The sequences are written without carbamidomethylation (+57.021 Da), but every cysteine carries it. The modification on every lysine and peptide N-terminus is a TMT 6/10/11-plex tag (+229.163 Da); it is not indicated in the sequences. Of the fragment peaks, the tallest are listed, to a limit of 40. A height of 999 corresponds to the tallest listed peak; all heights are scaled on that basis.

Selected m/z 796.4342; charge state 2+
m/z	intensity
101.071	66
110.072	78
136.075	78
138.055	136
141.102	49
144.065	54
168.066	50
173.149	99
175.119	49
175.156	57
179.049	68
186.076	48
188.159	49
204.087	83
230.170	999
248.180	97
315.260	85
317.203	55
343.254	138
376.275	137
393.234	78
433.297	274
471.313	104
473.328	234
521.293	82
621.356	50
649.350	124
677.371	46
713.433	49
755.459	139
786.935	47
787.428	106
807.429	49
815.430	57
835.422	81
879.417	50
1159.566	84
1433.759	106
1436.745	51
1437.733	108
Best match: LQLESDEDGK (confident, 99%)
Mods: only the fixed ones
Chemical formula: C62[13C]8H116N14[15N]2O25
Theoretical neutral mass: 1590.8507 Da
Error: +2.0 ppm
Share of listed intensity explained: 49%
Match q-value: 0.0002
Observed mass: 1590.854 Da
Cleavage: one end was not made by the enzyme
Peak annotations:
101.071	66	Imm-Q
110.072	78	?
136.075	78	?
138.055	136	?
141.102	49	?
144.065	54	?
168.066	50	?
173.149	99	?
175.119	49	?
175.156	57	?
179.049	68	?
186.076	48	?
188.159	49	?
204.087	83	?
230.170	999	cleaved tag
248.180	97	?
315.260	85	a1
317.203	55	?
343.254	138	b1
376.275	137	y1
393.234	78	?
433.297	274	y2
471.313	104	b2
473.328	234	?
521.293	82	?
621.356	50	?
649.350	124	?
677.371	46	y4
713.433	49	b4
755.459	139	?
786.935	47	?
787.428	106	parent-H2O^2
807.429	49	?
815.430	57	?
835.422	81	?
879.417	50	y6
1159.566	84	b8
1433.759	106	?
1436.745	51	?
1437.733	108	?

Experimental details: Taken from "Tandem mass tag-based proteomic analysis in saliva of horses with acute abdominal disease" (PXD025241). The origin of the sample is Equus caballus. The sample: material: saliva; mixed conditions: acute abdominal disease and healthy horses with pooled internal standard. Protease for the digest: trypsin. The experiment used Q Exactive Plus as its mass spectrometer.